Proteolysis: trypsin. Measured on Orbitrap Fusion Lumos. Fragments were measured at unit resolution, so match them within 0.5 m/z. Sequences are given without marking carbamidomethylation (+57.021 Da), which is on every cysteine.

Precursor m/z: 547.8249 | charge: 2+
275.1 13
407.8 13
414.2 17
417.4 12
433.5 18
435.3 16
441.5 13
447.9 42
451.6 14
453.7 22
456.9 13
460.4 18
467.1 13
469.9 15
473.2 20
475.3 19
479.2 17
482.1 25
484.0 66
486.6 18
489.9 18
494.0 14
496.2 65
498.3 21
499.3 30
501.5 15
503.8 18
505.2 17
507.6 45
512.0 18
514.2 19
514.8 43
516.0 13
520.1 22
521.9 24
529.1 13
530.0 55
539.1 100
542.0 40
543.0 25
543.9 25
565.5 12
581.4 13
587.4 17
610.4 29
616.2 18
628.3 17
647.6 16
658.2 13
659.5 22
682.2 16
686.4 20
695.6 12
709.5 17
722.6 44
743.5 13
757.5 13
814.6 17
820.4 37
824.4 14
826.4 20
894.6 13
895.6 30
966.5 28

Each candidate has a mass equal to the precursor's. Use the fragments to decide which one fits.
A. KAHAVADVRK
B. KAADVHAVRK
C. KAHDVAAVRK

Candidate B: KAADVHAVRK. Matched ions (b and y): 6 for A, 8 for B and 6 for C.

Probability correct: 95%
Fragment matches: 473.2 is y4, 484.0 is y9 2+, 539.1 is prec-H2O 2+, 610.4 is y5, 709.5 is y6, 824.4 is y7, 895.6 is y8, 966.5 is y9